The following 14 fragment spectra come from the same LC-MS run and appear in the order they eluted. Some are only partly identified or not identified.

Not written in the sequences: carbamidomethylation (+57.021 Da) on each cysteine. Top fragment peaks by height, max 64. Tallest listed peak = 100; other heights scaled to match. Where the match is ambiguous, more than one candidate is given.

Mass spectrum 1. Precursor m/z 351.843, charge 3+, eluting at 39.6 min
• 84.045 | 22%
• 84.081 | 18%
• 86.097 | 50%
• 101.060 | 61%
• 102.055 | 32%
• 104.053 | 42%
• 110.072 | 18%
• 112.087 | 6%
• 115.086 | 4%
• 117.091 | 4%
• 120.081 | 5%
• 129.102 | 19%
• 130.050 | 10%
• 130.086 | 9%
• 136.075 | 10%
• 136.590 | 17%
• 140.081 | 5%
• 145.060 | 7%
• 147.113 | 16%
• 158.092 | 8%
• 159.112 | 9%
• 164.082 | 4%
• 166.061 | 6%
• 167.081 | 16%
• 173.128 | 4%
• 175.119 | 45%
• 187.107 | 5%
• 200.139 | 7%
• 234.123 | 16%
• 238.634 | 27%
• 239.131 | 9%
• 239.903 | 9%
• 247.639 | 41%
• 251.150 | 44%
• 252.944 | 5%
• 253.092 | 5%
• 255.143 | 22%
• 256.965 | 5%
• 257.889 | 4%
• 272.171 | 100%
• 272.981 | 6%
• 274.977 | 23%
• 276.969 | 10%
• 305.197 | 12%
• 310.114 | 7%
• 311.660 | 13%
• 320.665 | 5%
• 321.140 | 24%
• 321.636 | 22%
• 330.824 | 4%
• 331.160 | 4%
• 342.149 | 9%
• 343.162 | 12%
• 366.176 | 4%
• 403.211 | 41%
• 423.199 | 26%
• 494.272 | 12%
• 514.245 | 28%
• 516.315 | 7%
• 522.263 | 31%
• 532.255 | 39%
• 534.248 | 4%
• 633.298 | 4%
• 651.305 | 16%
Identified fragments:
y1: 175.119
y2: 272.171
y2++: 136.590
y3: 403.211
y4: 532.255
b2: 251.150
b3: 366.176
b4: 423.199
b5: 522.263
b6: 651.305
y1-NH3: 158.092
y2-NH3: 255.143
y4-H2O: 514.245
b6-H2O: 633.298
a5: 494.272
internal HN[+0.9840]: 253.092
internal HN[+0.9840]G: 310.114
imm. E-H2O: 84.045
imm. L/I: 86.097
imm. E: 102.055
imm. M: 104.053
imm. H: 110.072
imm. R-NH3: 112.087
Likeliest peptide: LHN[+0.9840]GVEMPR
Confidence: secure, 99%
Modifications: deamidation on N3 | Monoisotopic mass: 1052.5073 Da | Backbone bonds with an ion: 7 of 8 | Protein: Glyoxal/methylglyoxal reductase (BATR1942_14645, A0ABM5M157) | Taxon: Bacillus atrophaeus

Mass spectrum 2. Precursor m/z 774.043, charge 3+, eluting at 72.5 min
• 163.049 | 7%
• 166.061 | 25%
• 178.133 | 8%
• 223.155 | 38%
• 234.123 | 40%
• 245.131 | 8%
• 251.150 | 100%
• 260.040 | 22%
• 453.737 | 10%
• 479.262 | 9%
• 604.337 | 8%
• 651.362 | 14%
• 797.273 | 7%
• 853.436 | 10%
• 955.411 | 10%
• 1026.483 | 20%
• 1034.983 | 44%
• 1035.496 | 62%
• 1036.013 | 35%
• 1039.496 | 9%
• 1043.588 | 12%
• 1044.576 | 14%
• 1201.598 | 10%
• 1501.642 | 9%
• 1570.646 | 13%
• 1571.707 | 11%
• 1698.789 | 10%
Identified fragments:
y7: 853.436
y8: 1039.496
y14: 1698.789
y18++: 1034.983
b2: 251.150
y18-NH3++: 1026.483
a2: 223.155
Likeliest peptide: LHPSSVKADETDWETEYLAK with an M+1 precursor
Confidence: uncertain, 60%

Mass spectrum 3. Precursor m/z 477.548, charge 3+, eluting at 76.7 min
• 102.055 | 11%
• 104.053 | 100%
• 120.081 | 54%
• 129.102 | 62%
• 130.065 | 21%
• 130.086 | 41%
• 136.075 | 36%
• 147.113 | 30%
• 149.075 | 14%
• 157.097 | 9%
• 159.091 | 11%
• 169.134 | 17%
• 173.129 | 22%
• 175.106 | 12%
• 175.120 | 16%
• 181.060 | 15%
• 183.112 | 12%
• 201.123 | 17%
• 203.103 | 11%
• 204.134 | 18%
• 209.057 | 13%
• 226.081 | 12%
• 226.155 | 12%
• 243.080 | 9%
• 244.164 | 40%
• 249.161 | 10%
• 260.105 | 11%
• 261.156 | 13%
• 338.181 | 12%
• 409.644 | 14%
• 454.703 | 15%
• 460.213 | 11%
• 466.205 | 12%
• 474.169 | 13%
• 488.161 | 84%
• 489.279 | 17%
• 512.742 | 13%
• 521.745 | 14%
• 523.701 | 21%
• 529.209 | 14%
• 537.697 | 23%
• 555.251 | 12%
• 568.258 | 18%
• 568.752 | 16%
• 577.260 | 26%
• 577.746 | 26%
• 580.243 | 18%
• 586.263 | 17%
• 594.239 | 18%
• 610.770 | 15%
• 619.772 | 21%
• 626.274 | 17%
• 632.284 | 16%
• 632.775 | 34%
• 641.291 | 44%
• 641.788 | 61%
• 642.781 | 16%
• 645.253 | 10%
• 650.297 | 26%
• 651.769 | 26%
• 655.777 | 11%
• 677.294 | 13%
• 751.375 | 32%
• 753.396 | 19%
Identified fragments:
y1: 147.113
y2: 244.164
y9++: 521.745
y10++: 586.263
y11++: 650.297
b2: 260.105
y1-H2O: 129.102
y1-NH3: 130.086
y2-H2O: 226.155
y9-H2O++: 512.742
y10-H2O++: 577.260
y10-NH3++: 577.746
y11-H2O++: 641.291
y11-NH3++: 641.788
b2-NH3: 243.080
imm. E: 102.055
imm. M: 104.053
imm. F: 120.081
Likeliest peptide: MQENGTFEVLPK with a calcium ion in place of two protons (+37.947 Da) (unlocalised)
Confidence: uncertain, 40%

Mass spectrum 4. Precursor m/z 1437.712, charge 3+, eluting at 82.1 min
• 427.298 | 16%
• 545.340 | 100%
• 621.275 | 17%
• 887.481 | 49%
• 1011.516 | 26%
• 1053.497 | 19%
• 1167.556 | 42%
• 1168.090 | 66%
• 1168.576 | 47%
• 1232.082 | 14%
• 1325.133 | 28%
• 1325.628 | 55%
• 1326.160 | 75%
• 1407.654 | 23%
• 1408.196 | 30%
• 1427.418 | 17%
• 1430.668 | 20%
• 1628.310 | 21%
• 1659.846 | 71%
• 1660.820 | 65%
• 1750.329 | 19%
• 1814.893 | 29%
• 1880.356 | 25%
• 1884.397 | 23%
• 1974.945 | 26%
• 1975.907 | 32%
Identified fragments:
y5: 545.340
y8: 887.481
y15: 1659.846
y18++: 1011.516
y29++: 1628.310
y31++: 1750.329
b9: 1053.497
b10: 1167.556
b17: 1974.945
b23++: 1325.133
b23++ 13C: 1325.628
Likeliest peptide: TATYLMKEDNQTVYGMKPSQPHKPLQSMTDINDGLISR with an M+3 precursor
Confidence: outside chance, 30%
Competing matches: TATYLMKEDNQTVYGMKPSQ[+0.9840]PHKPLQSMTDINDGLISR with an M+2 precursor (outside chance, 25%)

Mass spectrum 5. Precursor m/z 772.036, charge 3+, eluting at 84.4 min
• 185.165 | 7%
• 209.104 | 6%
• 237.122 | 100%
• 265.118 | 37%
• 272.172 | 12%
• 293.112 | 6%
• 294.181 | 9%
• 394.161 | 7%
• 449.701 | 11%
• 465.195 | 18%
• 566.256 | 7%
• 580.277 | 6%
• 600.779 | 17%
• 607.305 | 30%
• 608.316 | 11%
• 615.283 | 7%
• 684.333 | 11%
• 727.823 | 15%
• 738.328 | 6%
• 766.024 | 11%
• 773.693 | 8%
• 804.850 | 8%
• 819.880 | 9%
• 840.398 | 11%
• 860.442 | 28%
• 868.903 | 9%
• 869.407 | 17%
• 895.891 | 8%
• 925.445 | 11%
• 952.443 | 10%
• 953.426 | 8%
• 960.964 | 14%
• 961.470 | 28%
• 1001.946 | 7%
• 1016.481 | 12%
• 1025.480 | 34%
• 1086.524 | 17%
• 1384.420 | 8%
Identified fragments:
y2: 294.181
y5: 607.305
y8: 860.442
y10: 1086.524
y16++: 868.903
y17++: 925.445
y18++: 960.964
y19++: 1025.480
b2: 265.118
b3: 394.161
b4: 465.195
b13++: 727.823
b15++: 804.850
y18-NH3++: 952.443
y19-H2O++: 1016.481
b19-H2O++: 1001.946
a2: 237.122
precursor-H2O+++: 766.024
internal YE: 293.112
y16++ 13C: 869.407
y18++ 13C: 961.470
Likeliest peptide: TYEAIVKGDNVPEPGVPESFK and a calcium ion in place of two protons (+37.947 Da), position not fixed by the fragments
Confidence: uncertain, 40%

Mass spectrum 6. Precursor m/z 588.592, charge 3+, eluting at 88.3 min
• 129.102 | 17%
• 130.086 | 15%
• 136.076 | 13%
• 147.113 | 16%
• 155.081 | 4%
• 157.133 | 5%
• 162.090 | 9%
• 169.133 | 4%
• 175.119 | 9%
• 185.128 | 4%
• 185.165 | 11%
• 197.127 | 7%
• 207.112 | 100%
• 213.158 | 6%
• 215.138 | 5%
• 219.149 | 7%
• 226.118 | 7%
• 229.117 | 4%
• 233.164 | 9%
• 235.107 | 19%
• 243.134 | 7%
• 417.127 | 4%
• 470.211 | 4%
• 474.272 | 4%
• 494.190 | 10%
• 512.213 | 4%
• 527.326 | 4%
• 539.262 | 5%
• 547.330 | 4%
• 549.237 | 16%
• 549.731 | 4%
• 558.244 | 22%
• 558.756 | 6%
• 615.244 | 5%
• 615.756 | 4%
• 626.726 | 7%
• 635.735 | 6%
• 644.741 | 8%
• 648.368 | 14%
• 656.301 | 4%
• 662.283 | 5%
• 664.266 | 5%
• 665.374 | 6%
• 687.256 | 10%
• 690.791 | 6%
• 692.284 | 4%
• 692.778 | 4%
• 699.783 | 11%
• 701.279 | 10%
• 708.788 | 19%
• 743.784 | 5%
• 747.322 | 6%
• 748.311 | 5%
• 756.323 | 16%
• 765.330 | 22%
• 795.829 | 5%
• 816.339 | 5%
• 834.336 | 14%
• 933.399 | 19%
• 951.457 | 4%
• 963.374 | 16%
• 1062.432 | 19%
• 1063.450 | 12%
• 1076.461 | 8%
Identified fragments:
y1: 147.113
y6: 648.368
y9++: 558.244
y10++: 615.756
y12++: 708.788
y13++: 765.330
b2: 235.107
b11++: 635.735
y1-H2O: 129.102
y1-NH3: 130.086
y9-H2O++: 549.237
y9-NH3++: 549.731
y11-H2O++: 664.266
y12-H2O++: 699.783
y13-H2O++: 756.323
b11-H2O++: 626.726
b13-H2O++: 743.784
a2: 207.112
internal PG: 155.081
internal IA-CO: 157.133
internal IA: 185.128
imm. Y: 136.076
Likeliest peptide: SFIADDHYEPGFSLK, carrying a calcium ion in place of two protons (+37.947 Da) at an undetermined site
Confidence: probable, 90%
Protein: 3-hydroxyisobutyrate dehydrogenase (BATR1942_02815, A0ABM5LUM6) | Taxon: Bacillus atrophaeus

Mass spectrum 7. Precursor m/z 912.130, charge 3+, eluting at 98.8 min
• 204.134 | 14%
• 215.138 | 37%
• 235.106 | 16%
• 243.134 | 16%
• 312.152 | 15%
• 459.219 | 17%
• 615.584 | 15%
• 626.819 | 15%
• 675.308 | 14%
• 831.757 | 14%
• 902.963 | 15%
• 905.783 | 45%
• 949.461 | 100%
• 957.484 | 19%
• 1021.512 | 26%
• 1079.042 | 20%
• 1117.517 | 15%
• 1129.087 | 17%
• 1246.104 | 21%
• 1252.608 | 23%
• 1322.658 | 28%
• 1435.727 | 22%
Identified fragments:
y2: 204.134
y9: 949.461
y13: 1322.658
y14: 1435.727
y18++: 957.484
y19++: 1021.512
y20++: 1079.042
b2: 243.134
b3-H2O: 312.152
b4-H2O: 459.219
a2: 215.138
precursor-NH3+++: 905.783
internal SF: 235.106
Likeliest peptide: EISFVDKSYEVLASSKPYGEEVAGK with an M+2 precursor
Confidence: probable, 90%
Modifications: none | Monoisotopic mass: 2731.3592 Da | Backbone bonds with an ion: 8 of 24 | Protein: histidine kinase (BATR1942_18290, A0ABN3ZF03) | Taxon: Bacillus atrophaeus

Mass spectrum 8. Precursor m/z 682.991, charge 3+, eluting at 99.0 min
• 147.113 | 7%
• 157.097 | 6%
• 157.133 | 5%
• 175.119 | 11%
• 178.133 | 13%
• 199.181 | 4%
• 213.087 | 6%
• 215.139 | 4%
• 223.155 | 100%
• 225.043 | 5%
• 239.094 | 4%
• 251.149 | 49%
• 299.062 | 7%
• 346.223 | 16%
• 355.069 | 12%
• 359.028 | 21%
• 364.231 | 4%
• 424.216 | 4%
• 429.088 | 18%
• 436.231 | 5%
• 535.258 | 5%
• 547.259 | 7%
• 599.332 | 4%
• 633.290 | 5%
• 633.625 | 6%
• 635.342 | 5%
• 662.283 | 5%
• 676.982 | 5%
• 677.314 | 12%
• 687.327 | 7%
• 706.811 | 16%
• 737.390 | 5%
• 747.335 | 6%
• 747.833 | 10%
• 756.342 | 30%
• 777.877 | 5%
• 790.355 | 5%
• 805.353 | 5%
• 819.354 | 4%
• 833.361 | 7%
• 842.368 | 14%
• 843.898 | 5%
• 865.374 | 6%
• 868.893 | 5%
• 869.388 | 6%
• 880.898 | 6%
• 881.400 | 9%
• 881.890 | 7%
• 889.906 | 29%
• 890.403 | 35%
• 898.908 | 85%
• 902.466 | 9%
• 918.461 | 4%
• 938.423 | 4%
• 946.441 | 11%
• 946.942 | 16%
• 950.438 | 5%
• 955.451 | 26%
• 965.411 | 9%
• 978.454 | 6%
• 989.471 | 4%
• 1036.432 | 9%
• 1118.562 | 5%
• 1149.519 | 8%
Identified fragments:
y1: 175.119
y3: 436.231
y7: 865.374
y8: 978.454
y12++: 706.811
y13++: 756.342
y15++: 842.368
y16++: 898.908
y17++: 955.451
b2: 251.149
b3: 364.231
b6: 635.342
b10++: 535.258
y4-H2O: 547.259
y5-NH3: 662.283
y6-H2O: 790.355
y13-H2O++: 747.335
y13-NH3++: 747.833
y14-NH3++: 805.353
y15-H2O++: 833.361
y16-H2O++: 889.906
y16-NH3++: 890.403
y17-H2O++: 946.441
y17-NH3++: 946.942
b3-H2O: 346.223
a2: 223.155
precursor-H2O+++: 676.982
precursor-NH3+++: 677.314
Likeliest peptide: HILGDVPVAELGENEFNR with a calcium ion in place of two protons (+37.947 Da) (unlocalised)
Confidence: probable, 90%
Protein: AppA (BATR1942_03325, A0ABM5LVI0) | Taxon: Bacillus atrophaeus

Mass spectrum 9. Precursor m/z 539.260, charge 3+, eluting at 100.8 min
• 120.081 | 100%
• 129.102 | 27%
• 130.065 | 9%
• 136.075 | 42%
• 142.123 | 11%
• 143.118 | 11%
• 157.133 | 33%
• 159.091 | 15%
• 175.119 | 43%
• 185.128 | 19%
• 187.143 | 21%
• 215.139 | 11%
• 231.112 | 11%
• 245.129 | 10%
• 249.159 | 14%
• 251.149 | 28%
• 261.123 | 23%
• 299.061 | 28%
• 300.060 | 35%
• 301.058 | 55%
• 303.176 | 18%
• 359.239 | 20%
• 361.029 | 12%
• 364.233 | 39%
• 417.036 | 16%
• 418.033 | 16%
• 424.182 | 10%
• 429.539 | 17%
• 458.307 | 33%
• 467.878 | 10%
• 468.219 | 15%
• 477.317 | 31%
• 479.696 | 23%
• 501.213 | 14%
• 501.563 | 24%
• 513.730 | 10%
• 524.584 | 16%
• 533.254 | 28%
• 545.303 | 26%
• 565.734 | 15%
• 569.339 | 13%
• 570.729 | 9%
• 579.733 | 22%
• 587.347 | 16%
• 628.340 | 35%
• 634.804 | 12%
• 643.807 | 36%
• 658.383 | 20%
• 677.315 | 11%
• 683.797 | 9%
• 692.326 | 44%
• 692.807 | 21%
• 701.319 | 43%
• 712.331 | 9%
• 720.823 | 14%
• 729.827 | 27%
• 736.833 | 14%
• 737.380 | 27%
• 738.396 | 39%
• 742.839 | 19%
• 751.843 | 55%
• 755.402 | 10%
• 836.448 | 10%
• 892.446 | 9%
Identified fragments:
y1: 175.119
y3: 359.239
y4: 458.307
y5: 587.347
y6: 658.383
y9++: 513.730
y11++: 643.807
y11+++: 429.539
y12++: 701.319
y13++: 751.843
y13+++: 501.563
b2: 215.139
y5-H2O: 569.339
y7-NH3: 755.402
y11-H2O++: 634.804
y12-NH3++: 692.807
y13-H2O++: 742.839
a2: 187.143
precursor-H2O+++: 533.254
imm. F: 120.081
Likeliest peptide: ITDFLSENAEVIAR plus a calcium ion in place of two protons (+37.947 Da), site not determined
Confidence: probable, 90%
Protein: Adenylosuccinate synthetase (purA, A0ABM5M3I2) | Taxon: Bacillus atrophaeus

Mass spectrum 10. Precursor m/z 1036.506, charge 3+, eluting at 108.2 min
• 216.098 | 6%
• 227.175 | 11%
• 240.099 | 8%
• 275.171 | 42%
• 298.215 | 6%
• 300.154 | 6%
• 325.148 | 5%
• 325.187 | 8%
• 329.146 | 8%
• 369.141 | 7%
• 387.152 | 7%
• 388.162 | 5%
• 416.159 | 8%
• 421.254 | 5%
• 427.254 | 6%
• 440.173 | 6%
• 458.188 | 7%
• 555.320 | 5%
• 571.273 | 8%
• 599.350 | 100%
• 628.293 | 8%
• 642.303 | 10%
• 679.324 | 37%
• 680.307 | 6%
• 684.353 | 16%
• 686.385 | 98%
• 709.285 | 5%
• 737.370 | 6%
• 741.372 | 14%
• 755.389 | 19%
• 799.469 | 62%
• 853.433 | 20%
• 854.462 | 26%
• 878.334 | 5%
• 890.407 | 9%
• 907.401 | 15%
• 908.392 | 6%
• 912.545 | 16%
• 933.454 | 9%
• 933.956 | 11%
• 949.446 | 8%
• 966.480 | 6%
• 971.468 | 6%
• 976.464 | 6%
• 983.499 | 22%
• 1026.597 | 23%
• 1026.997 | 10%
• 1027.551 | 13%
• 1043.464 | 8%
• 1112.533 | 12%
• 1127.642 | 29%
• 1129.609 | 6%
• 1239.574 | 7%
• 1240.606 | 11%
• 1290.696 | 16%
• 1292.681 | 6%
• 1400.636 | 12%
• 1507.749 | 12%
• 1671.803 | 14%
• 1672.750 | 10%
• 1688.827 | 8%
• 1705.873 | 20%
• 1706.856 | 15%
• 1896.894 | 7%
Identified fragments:
y3: 275.171
y6: 599.350
y7: 686.385
y8: 799.469
y9: 912.545
y10: 1026.597
y11: 1127.642
y12: 1290.696
y14: 1507.749
y16: 1705.873
y16++: 853.433
y17++: 933.454
b2: 227.175
b3: 298.215
b4: 427.254
b5: 555.320
b6: 684.353
b7: 755.389
b8: 854.462
b9: 983.499
b10: 1112.533
b11: 1240.606
b12: 1400.636
y16-NH3: 1688.827
b7-H2O: 737.370
b9-NH3: 966.480
internal TN: 216.098
internal EAV: 300.154
internal PNI: 325.187
internal AEQ: 329.146
internal EQE-H2O: 369.141
internal EQE: 387.152
internal CPTG: 416.159
internal AEQE: 458.188
y17++ 13C: 933.956
Likeliest peptide: ILAEQEAVEEQCPTGCYTNLLSPNIAGK with an M+2 precursor
Confidence: secure, 99%
Modifications: only the fixed ones | Monoisotopic mass: 3104.4795 Da | Backbone bonds with an ion: 20 of 27 | Protein: Outer spore coat protein (Insoluble fraction) (BATR1942_03520, A0ABM5LUY9) | Taxon: Bacillus atrophaeus

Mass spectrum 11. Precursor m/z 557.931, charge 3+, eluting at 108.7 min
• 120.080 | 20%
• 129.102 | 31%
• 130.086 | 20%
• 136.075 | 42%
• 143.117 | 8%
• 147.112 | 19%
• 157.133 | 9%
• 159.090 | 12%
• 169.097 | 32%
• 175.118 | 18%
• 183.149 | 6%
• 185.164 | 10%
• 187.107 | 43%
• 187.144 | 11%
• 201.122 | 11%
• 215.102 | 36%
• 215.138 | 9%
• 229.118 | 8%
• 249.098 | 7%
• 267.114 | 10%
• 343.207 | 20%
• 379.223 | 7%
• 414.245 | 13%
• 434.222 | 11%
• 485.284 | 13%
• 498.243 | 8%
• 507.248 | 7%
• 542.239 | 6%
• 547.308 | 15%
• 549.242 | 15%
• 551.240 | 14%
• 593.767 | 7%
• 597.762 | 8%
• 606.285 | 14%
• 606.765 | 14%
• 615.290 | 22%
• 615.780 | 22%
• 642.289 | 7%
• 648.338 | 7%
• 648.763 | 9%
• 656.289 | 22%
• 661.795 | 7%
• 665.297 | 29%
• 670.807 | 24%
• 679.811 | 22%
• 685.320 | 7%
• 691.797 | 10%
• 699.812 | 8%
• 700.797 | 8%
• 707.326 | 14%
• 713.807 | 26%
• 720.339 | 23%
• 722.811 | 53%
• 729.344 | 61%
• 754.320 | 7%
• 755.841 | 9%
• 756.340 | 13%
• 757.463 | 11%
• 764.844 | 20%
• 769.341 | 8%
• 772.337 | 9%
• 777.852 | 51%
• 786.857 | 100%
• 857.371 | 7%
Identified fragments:
y1: 147.112
y4: 434.222
y5: 547.308
y7++: 379.223
y11++: 615.290
y12++: 679.811
y13++: 729.344
y14++: 786.857
b2: 215.102
y1-H2O: 129.102
y1-NH3: 130.086
y11-H2O++: 606.285
y12-H2O++: 670.807
y13-H2O++: 720.339
y14-H2O++: 777.852
a2: 187.107
internal AP: 169.097
internal VE-CO: 201.122
internal VE: 229.118
imm. F: 120.080
Likeliest peptide: VDVESEFAPIIGTEK and a calcium ion in place of two protons (+37.947 Da), position not fixed by the fragments
Confidence: probable, 90%
Protein: Stage IV sporulation protein A (BATR1942_09270, A0ABM5LYL6) | Taxon: Bacillus atrophaeus

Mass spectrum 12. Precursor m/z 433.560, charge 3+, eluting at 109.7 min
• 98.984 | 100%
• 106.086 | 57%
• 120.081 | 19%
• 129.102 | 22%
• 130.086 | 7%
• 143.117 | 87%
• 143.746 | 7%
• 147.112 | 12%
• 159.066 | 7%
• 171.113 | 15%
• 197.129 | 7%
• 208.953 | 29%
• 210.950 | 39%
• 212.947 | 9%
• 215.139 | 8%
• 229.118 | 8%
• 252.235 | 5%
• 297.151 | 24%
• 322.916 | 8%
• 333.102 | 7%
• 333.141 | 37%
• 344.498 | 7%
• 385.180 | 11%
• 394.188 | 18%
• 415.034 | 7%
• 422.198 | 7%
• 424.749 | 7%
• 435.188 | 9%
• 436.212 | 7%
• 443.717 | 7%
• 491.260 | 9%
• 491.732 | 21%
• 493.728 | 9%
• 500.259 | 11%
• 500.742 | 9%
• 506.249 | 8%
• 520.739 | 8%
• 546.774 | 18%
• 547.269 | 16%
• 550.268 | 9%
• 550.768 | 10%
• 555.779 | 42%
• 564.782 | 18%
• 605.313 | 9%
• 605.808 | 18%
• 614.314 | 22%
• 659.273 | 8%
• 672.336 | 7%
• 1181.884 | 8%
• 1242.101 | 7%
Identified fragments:
y1: 147.112
y6++: 394.188
y7++: 443.717
y8++: 500.259
y9++: 564.782
y10++: 614.314
b2: 171.113
y1-H2O: 129.102
y1-NH3: 130.086
y6-H2O++: 385.180
y8-H2O++: 491.260
y9-H2O++: 555.779
y10-H2O++: 605.313
y10-NH3++: 605.808
a2: 143.117
imm. F: 120.081
Likeliest peptide: AVEIVDFVQLK, carrying a calcium ion in place of two protons (+37.947 Da) at an undetermined site
Confidence: probable, 90%
Protein: Non-homologous end joining protein Ku (ku, A0ABN3Z7J4) | Taxon: Bacillus atrophaeus

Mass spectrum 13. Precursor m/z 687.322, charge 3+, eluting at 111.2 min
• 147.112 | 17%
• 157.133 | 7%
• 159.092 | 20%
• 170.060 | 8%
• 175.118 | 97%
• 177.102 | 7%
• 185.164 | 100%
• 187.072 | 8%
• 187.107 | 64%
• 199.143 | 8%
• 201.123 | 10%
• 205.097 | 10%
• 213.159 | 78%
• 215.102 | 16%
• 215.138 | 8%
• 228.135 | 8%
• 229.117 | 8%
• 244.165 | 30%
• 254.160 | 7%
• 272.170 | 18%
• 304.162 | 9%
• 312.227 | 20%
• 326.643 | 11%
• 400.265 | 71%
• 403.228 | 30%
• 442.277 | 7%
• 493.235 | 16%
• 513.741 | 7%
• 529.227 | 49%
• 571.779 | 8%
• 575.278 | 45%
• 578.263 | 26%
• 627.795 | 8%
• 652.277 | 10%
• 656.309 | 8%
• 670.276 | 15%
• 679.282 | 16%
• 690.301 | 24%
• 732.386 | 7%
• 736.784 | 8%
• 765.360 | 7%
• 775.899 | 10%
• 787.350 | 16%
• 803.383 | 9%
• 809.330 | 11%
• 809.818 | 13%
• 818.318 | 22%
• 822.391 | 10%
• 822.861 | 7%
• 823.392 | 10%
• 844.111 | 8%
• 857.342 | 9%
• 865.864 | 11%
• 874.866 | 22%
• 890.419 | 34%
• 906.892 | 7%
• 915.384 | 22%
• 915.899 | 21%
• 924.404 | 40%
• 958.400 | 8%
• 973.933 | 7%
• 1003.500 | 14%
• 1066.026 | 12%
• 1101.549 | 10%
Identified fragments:
y1: 175.118
y3: 403.228
y5: 575.278
y6: 690.301
y7: 803.383
y8: 890.419
y9: 1003.500
y12++: 679.282
y13++: 736.784
y14++: 818.318
y15++: 874.866
y16++: 924.404
y17++: 973.933
b2: 213.159
b3: 312.227
y12-H2O++: 670.276
y14-NH3++: 809.818
y15-H2O++: 865.864
y16-H2O++: 915.384
a2: 185.164
internal VV: 199.143
internal IS: 201.123
internal LD: 229.117
Likeliest peptide: LVVLYDSNDISLDGDLDR and a calcium ion in place of two protons (+37.947 Da), position not fixed by the fragments
Confidence: probable, 90%
Protein: Transketolase (BATR1942_06975, A0ABM5LWU4) | Taxon: Bacillus atrophaeus

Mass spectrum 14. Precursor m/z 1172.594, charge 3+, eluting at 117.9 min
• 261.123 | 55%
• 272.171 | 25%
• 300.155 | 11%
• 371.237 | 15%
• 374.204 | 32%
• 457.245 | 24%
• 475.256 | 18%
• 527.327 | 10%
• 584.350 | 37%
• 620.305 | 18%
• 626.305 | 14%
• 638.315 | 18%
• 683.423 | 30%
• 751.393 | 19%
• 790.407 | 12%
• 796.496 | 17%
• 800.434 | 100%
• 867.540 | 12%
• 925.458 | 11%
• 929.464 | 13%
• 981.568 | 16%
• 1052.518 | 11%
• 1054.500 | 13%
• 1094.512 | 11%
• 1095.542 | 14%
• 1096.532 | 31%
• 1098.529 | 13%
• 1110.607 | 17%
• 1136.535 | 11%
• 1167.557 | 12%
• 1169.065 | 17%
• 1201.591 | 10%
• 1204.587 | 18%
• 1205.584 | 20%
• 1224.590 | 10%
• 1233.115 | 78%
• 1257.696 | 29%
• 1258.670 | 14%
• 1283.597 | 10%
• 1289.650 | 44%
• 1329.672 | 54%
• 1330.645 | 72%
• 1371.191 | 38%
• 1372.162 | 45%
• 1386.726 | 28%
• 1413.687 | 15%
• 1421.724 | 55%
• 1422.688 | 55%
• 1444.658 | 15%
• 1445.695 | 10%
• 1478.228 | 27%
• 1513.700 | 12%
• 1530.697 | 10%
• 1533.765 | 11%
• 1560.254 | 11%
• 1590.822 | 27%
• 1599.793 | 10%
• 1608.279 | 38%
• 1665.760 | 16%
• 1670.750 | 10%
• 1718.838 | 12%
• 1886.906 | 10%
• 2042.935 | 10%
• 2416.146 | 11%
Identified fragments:
y7: 800.434
y8: 929.464
y12: 1329.672
y19++: 1095.542
y20++: 1169.065
y21++: 1204.587
y22++: 1233.115
y23++: 1289.650
y24++: 1371.191
y25++: 1421.724
y26++: 1478.228
y28++: 1608.279
b3: 300.155
y22-NH3++: 1224.590
y28-NH3++: 1599.793
internal PYL: 374.204
internal PYLT: 475.256
internal PYLTY: 638.315
Likeliest peptide: EAVPYLTYLGAFSFQVQRDGTLEEPPMTNLK with an M+1 precursor
Confidence: probable, 90%
Modifications: none | Monoisotopic mass: 3513.7490 Da | Backbone bonds with an ion: 12 of 30 | Protein: Spore peptidoglycan hydrolase (BATR1942_18690, A0ABN3ZFU9) | Taxon: Bacillus atrophaeus

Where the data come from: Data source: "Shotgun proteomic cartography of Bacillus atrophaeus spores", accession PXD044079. The sample comes from Bacillus atrophaeus ATCC 9372. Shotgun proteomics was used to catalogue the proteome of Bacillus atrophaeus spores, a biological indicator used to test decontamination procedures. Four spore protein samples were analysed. Experimental condition: strain: ATCC 9372; material: spores; extract: SDS-PAGE single band, trypsin digest. Proteolytic enzyme: trypsin. Run on Q Exactive HF.